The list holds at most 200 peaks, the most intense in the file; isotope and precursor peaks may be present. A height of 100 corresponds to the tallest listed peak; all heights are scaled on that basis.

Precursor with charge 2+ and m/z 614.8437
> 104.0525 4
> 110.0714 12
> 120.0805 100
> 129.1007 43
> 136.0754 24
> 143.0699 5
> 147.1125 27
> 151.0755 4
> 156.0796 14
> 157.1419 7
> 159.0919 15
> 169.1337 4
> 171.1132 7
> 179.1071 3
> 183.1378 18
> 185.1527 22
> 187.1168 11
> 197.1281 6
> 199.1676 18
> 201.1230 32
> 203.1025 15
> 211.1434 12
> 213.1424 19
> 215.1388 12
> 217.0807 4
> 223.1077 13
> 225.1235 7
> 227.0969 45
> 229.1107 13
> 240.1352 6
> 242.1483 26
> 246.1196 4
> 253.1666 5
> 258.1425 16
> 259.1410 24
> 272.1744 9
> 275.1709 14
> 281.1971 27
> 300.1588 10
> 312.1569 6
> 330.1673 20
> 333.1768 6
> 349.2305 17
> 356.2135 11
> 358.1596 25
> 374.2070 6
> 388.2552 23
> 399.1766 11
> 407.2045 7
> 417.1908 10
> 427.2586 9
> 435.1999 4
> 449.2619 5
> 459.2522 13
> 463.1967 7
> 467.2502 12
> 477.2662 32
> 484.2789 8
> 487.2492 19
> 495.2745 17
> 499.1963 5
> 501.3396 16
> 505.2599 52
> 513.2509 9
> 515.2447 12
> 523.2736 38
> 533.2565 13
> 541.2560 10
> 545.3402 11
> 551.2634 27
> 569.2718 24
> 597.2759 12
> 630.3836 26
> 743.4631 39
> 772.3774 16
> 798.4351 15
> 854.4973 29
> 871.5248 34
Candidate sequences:
- (+42.01)-SDIQLEILQK: 99%
Formula: C54H93N13O19
Monoisotopic mass: 1227.6711 Da
Precursor mass error: +1.4 ppm
Explained intensity: 25%
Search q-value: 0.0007
Residues whose order the peaks leave open: S1-I3
Peaks accounted for: {"129.1007": "y1-H2O", "147.1125": "y1", "217.0807": "a2", "258.1425": "y2-NH3", "275.1709": "y2", "330.1673": "a3", "358.1596": "b3", "388.2552": "y3", "427.2586": "y7-H2O 2+", "484.2789": "internal IQLE", "501.3396": "y4", "630.3836": "y5", "743.4631": "y6", "854.4973": "y7-NH3", "871.5248": "y7"}

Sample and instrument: The peptides come from proteins digested with trypsin.